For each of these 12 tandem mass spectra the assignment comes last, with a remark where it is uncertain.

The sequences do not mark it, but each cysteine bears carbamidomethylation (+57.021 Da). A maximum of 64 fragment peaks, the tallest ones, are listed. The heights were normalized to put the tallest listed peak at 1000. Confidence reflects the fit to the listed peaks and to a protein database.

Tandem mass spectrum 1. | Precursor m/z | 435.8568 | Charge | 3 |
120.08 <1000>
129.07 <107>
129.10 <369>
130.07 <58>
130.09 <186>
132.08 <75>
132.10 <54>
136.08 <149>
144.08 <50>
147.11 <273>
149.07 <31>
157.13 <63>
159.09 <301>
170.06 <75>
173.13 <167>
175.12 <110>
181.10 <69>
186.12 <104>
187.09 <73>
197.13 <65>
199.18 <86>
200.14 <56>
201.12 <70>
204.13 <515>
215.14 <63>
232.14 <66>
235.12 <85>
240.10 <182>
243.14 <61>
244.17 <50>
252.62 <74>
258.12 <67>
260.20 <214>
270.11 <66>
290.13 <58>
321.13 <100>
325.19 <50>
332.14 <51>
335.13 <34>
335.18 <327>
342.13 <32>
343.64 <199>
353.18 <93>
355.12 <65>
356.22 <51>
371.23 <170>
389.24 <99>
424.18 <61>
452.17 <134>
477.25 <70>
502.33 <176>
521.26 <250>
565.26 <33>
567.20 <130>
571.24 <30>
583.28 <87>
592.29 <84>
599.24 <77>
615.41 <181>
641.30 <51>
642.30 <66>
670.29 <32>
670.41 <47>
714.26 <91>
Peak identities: y1 +K = 147.11; y2 +G = 204.13; y3 +M = 335.18; y4 +W = 521.26; y5 +A = 592.29; b5 = 567.20; b6 +F = 714.26; y1-H2O = 129.10; y1-NH3 = 130.09; y2-H2O = 186.12; y4-NH3(2+) = 252.62; b3-H2O = 332.14; PH internal = 235.12; AW internal = 258.12; HGC internal = 355.12; PHGC internal = 452.17; PHGCF internal = 599.24; F immonium = 120.08; W immonium = 159.09
Putative peptide: DPHGCFAWMGK
Posterior probability: 0.95
Calculated mass: 1304.5430 Da
Intensity explained: 53%
Precursor neutral mass: 1304.549 Da

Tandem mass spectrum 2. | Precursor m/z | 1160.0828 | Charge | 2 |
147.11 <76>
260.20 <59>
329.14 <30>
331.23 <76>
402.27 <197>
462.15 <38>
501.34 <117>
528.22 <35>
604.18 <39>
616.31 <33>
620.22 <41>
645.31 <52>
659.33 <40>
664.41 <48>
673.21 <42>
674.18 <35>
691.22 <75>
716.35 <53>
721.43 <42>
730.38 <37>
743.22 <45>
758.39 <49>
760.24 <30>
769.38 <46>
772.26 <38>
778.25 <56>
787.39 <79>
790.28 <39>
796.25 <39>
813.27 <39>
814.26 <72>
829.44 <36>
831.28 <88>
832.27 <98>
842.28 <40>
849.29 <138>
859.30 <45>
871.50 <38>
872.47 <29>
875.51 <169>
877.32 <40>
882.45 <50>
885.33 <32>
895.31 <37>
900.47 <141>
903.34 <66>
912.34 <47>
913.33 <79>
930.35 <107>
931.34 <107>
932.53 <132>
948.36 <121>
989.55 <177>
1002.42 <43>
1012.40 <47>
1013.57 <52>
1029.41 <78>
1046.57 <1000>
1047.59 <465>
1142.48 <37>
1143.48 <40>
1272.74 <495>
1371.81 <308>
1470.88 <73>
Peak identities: none made
Putative peptide: unassigned
Precursor neutral mass: 2318.151 Da

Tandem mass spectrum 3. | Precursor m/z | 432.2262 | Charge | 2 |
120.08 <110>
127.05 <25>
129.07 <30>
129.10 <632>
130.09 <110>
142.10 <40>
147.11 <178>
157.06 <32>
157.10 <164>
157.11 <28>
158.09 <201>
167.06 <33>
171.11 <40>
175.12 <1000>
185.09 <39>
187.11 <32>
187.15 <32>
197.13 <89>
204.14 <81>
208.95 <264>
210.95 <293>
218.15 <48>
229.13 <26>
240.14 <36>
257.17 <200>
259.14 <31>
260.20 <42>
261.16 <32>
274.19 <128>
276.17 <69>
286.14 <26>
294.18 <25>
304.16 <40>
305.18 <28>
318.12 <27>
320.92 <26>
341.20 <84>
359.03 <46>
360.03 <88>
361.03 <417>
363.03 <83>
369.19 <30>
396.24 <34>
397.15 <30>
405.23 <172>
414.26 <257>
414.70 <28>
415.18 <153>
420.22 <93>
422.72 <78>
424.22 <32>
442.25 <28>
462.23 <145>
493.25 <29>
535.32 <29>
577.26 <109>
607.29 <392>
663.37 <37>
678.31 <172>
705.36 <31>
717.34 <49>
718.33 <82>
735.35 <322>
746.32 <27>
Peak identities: y1 +R = 175.12; y3 +VM = 405.23; y5 +SD = 607.29; y6 +Q = 735.35; b2 +KQ = 257.17; y1-H2O = 157.11; y1-NH3 = 158.09; y6-H2O = 717.34; y6-NH3 = 718.33; b2-NH3 = 240.14
Putative peptide: KQSDVMR
Posterior probability: 0.50
Lower-ranked matches: none of these (prob. 0.50)
Precursor neutral mass: 862.438 Da

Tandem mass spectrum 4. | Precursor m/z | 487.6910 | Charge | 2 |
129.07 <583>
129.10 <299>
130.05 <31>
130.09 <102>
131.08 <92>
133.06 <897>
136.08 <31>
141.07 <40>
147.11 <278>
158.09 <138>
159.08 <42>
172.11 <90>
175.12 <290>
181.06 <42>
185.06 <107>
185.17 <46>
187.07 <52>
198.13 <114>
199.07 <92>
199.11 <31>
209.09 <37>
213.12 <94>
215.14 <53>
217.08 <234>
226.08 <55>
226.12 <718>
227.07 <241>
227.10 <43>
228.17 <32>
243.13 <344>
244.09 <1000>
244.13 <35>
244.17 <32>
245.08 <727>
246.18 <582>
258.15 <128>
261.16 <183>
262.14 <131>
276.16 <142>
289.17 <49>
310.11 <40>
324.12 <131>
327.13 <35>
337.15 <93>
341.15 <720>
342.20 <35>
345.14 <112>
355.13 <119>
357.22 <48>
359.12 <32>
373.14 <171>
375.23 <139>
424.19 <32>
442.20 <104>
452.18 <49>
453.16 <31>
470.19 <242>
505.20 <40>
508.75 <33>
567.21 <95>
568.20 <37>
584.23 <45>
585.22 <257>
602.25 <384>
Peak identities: y1 +N = 133.06; y4 +QDE = 505.20; y5 +P = 602.25; b2 +GA = 129.07; b3 +D = 244.09; b4 +E = 373.14; b5 +P = 470.19; y2-NH3 = 245.08; y3-H2O = 359.12; y5-H2O = 584.23; y5-NH3 = 585.22; b3-H2O = 226.08; b4-H2O = 355.13; b5-H2O = 452.18; a4 = 345.14; a5 = 442.20; AD-CO internal = 159.08; AD internal = 187.07; PQ-CO internal = 198.13; EP-CO internal = 199.11; EP-H2O internal = 209.09; PQ internal = 226.12; EP internal = 227.10; PQD internal = 341.15
Putative peptide: GADEPQDEN
Posterior probability: 0.70
Lower-ranked matches: none of these (prob. 0.30)
Precursor neutral mass: 973.367 Da

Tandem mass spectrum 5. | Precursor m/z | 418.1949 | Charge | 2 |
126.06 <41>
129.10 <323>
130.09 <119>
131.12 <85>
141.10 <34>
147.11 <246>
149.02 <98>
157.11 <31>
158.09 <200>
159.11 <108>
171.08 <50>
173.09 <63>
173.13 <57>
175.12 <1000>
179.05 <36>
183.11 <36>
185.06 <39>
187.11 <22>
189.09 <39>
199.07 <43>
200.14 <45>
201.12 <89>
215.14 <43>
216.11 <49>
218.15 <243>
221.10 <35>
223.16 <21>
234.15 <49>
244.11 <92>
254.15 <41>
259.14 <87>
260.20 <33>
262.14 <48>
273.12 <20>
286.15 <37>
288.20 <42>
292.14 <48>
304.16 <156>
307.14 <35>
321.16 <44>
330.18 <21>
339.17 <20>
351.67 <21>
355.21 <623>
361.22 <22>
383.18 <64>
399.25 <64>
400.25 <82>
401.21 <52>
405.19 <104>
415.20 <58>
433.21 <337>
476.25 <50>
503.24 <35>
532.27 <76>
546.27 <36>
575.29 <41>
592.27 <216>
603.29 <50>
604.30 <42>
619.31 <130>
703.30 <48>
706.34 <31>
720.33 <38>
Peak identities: y1 +R = 175.12; y2 +E = 304.16; y3 +E = 433.21; y4 +V = 532.27; y5 +S = 619.31; y6 +S = 706.34; y1-H2O = 157.11; y1-NH3 = 158.09; y2-H2O = 286.15; y3-H2O = 415.20; b2-H2O = 199.07; a2 = 189.09
Putative peptide: ESSVEER
Posterior probability: 0.99
Calculated mass: 834.3719 Da
Intensity explained: 35%
Precursor neutral mass: 834.375 Da

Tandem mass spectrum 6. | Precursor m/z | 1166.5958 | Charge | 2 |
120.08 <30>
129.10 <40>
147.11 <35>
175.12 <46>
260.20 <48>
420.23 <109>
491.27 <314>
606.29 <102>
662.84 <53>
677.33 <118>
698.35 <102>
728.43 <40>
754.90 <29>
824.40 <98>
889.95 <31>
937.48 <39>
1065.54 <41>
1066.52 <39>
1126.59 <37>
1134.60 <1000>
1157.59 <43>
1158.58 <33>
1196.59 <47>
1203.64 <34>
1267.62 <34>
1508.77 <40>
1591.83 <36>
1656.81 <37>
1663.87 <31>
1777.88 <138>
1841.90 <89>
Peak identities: none made
Putative peptide: no peptide assigned
Precursor neutral mass: 2331.177 Da

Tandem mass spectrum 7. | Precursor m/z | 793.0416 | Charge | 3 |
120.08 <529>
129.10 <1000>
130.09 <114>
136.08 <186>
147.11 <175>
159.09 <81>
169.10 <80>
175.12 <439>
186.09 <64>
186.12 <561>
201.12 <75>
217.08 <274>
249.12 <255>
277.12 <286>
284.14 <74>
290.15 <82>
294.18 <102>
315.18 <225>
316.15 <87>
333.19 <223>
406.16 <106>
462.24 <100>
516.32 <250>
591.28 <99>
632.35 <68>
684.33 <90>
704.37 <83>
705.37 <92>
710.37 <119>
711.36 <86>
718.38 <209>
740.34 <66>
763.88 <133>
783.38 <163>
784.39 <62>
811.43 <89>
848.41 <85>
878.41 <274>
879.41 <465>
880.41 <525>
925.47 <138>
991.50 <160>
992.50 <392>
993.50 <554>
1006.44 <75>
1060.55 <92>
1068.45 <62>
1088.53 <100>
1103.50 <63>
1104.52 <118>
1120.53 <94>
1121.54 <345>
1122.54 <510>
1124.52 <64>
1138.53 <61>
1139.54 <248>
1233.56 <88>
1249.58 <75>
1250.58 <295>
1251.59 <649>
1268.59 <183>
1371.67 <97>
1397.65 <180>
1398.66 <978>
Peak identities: y1 +K = 147.11; y6 = 710.37; y7 +T = 811.43; y8 +N = 925.47; y9 +Y = 1088.53; y11 +PW = 1371.67; b2 +FE = 277.12; b9 = 1006.44; b10 +P = 1103.50; y1-H2O = 129.10; y1-NH3 = 130.09; a2 = 249.12; F immonium = 120.08; Y immonium = 136.08; W immonium = 159.09
Putative peptide: FEGQTDKAEPWYNTAYSLEK
Posterior probability: 0.90
Calculated mass: 2376.0910 Da
Intensity explained: 24%
Precursor neutral mass: 2376.103 Da

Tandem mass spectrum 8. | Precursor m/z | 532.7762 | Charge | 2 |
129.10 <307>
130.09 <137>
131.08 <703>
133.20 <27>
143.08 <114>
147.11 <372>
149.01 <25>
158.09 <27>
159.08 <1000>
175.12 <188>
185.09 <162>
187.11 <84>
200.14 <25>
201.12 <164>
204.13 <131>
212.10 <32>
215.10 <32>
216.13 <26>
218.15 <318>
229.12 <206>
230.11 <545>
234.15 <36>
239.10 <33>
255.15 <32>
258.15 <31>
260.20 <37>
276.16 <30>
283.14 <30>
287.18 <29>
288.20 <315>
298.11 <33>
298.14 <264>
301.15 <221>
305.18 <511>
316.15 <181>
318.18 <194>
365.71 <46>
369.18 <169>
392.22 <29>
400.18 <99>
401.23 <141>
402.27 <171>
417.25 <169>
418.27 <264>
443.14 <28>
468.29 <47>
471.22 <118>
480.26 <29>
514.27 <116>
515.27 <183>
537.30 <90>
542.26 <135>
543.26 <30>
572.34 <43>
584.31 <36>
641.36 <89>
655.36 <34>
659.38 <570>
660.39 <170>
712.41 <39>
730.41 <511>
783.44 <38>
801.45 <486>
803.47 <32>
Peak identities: none made
Putative peptide: no peptide assigned
Precursor neutral mass: 1063.538 Da

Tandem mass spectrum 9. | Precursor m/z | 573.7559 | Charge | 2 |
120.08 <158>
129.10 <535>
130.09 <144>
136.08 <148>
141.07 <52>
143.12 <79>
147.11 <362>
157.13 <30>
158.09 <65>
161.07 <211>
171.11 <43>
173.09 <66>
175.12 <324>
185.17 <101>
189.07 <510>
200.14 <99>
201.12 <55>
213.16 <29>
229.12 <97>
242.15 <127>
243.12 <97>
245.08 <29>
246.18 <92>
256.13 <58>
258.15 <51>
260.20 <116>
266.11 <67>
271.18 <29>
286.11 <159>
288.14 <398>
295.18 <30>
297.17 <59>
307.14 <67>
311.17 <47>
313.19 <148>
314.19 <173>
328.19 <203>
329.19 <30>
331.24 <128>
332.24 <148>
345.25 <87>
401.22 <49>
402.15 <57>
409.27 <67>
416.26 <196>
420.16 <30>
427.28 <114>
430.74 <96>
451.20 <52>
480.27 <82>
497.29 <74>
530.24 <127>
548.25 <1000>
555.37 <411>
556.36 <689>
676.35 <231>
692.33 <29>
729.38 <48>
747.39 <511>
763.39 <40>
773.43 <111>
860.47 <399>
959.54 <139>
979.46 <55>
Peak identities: none made
Putative peptide: unknown
Precursor neutral mass: 1145.497 Da

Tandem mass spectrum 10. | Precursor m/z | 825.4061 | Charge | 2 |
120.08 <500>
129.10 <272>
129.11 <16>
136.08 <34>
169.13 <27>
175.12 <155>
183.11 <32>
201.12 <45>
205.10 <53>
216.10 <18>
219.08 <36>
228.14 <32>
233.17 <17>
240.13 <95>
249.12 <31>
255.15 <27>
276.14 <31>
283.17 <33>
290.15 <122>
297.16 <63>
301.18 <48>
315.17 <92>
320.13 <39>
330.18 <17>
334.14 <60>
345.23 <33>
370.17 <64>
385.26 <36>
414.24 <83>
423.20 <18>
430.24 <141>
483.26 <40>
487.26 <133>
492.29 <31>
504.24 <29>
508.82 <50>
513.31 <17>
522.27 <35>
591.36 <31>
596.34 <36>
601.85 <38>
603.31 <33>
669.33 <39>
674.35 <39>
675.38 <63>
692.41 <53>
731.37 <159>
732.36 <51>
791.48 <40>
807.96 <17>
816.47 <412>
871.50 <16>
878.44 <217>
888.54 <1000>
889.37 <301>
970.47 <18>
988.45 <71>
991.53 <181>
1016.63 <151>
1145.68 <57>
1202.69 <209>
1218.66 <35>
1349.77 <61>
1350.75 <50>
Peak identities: none made
Putative peptide: unidentified
Precursor neutral mass: 1648.798 Da

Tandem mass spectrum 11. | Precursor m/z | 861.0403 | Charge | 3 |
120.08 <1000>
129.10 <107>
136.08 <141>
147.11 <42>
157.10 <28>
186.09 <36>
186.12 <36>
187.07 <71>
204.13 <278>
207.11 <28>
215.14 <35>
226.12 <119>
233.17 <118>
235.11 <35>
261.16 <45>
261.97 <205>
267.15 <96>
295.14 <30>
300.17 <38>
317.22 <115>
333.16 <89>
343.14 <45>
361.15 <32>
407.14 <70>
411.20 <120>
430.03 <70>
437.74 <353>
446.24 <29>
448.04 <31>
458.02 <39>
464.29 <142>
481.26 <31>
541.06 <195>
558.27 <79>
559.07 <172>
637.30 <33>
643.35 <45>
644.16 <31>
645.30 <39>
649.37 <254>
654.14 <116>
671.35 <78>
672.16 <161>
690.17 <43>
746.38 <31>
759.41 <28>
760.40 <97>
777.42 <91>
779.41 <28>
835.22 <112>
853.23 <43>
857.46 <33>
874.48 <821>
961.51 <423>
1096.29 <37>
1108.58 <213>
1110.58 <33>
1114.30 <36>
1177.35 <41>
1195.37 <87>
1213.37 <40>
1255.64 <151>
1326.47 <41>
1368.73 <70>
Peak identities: none made
Putative peptide: no confident match
Precursor neutral mass: 2580.099 Da

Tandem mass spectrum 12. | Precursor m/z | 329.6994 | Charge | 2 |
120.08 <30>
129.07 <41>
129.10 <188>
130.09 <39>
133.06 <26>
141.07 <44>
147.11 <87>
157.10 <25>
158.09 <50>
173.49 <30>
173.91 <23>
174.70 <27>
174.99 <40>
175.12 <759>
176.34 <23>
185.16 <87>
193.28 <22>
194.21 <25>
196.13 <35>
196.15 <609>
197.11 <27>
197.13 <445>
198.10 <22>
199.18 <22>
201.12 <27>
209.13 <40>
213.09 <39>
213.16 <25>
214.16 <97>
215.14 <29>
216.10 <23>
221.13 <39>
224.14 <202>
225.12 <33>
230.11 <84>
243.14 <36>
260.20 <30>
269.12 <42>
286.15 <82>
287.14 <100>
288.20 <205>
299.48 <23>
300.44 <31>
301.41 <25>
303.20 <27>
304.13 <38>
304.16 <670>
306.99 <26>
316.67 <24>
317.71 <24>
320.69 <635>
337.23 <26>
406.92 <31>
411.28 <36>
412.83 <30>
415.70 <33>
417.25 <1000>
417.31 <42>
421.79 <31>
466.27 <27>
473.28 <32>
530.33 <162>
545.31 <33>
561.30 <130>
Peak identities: none made
Putative peptide: no confident match
Precursor neutral mass: 657.384 Da

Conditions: Species of origin: Arabidopsis thaliana. Digestion protease: trypsin. Spectrometer: Q Exactive.